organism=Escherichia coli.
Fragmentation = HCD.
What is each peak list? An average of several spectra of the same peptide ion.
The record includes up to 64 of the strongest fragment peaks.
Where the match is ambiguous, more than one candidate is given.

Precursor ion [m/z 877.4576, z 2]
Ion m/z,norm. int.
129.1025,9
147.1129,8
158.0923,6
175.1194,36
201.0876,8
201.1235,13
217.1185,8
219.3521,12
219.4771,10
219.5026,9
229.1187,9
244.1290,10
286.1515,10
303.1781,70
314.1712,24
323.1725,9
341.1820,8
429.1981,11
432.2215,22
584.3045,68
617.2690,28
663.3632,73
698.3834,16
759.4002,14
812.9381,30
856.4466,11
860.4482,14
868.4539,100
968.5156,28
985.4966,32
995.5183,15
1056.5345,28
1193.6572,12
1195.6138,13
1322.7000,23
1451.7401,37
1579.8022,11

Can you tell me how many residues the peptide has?
The peptide has 15 residues.

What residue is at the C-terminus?
Arginine (R).

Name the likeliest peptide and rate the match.
EVAEIRAPEVVEEQR
ID confidence: very high
Next best: none

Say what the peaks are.
y1+ = 175.1194; y2+ = 303.1781; y3+ = 432.2215; y6+ = 759.4002; y8+ = 985.4966; y9+ = 1056.5345; y11++ = 663.3632; y14++ = 812.9381; b2+ = 229.1187; b4+ = 429.1981; b6+ = 698.3834; b9+ = 995.5183; b11+ = 1193.6572; b12+ = 1322.7000; b13+ = 1451.7401; b14+ = 1579.8022; y1-NH3+ = 158.0923; y2-NH3+ = 286.1515; y10-NH3+ = 1195.6138; a2+ = 201.1235; precursor-H2O++ = 868.4539; AE internal = 201.0876; AEI internal = 314.1712

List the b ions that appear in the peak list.
b2, b4, b6, b9, b11, b12, b13 and b14.